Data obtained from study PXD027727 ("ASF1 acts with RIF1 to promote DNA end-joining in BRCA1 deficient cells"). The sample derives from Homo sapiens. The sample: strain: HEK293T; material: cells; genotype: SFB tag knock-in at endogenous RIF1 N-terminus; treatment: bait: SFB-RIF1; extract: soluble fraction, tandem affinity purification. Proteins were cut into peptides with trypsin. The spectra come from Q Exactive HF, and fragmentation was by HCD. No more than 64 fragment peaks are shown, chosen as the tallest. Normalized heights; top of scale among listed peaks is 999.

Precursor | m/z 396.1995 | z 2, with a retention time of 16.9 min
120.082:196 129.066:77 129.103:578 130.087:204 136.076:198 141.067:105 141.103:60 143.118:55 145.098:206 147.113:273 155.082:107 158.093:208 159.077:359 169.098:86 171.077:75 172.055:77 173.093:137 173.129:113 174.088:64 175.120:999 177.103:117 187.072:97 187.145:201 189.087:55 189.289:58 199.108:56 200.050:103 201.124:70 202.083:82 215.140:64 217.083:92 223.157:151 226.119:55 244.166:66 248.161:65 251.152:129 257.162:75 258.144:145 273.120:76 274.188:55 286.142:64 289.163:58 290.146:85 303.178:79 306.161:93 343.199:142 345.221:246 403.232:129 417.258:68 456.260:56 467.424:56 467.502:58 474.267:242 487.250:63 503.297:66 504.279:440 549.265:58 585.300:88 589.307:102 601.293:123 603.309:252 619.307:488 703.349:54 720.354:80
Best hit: ATDTLDR
Probability correct: 99%
Modifications: none
Elemental formula: C31H54N10O14
Precursor error: +3.0 ppm
Bonds covered: 6 of 6
Neutral mass: 790.384 Da
Stretches of unproven order: none
Fragment matches:
m/z 145.098: a2
m/z 155.082: b2-H2O
m/z 158.093: y1-NH3
m/z 173.093: b2
m/z 175.120: y1
m/z 273.120: y2-NH3
m/z 290.146: y2
m/z 403.232: y3
m/z 487.250: y4-NH3
m/z 504.279: y4
m/z 601.293: y5-H2O
m/z 619.307: y5
m/z 720.354: y6